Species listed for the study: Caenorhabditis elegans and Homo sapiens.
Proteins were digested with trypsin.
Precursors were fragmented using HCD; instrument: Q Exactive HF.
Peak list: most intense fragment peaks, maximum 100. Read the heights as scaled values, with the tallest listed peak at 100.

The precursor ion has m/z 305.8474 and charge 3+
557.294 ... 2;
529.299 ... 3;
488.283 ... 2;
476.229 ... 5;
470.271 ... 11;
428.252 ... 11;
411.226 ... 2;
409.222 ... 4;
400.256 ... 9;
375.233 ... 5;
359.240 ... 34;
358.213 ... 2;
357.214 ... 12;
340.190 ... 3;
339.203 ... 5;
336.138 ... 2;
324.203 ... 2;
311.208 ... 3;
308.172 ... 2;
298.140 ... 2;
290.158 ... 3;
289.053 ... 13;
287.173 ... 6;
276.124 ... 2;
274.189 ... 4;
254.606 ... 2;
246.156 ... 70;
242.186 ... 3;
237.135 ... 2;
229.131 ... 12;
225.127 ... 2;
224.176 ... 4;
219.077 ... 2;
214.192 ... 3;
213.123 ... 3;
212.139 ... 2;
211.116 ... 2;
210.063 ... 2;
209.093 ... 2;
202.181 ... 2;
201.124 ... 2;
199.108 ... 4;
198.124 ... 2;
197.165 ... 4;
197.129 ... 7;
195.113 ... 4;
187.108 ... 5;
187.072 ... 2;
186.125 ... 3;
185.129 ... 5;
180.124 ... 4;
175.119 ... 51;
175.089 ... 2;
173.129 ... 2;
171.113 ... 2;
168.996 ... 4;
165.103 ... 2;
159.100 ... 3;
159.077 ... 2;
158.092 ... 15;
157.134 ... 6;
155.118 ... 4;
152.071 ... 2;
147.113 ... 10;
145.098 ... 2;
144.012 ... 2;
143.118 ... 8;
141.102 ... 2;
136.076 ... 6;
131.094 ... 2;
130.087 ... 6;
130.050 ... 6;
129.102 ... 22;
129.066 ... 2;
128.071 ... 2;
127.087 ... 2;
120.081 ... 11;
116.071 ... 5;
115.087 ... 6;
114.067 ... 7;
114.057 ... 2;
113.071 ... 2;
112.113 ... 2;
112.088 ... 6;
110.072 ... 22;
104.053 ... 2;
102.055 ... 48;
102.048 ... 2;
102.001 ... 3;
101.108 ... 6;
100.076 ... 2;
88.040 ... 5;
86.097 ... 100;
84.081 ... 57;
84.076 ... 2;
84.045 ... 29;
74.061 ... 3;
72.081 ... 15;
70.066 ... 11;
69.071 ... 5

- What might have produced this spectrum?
  KLDAELAR (confidence 0.98)

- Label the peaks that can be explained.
  y1 = 175.119, y2 = 246.156, y3 = 359.240, y3^2 = 180.124, y4 = 488.283, b2 = 242.186, b3 = 357.214, b4 = 428.252, b5 = 557.294, y1-17 = 158.092, y2-17 = 229.131, y4-18 = 470.271, b2-18 = 224.176, b3-18 = 339.203, b3-17 = 340.190, b4-17 = 411.226, a1 = 101.108, a2 = 214.192, a4 = 400.256, a5 = 529.299, int(LA-28) = 157.134, int(DA-28) = 159.077, int(LA) = 185.129, int(DA) = 187.072, imm(E-18) = 84.045, imm(K-17) = 84.081, imm(L/I) = 86.097, imm(D) = 88.040, imm(E) = 102.055, imm(R-17) = 112.088

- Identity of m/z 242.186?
  The peak at m/z 242.186 is assigned to b2, which represents the first 2 residues (KL), charge 1+.

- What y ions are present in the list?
  y1, y2, y3 and y4.

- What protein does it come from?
  MICOS complex subunit MIC60-2 (immt-2, Q9XXN2, Caenorhabditis elegans), residues 378 to 385.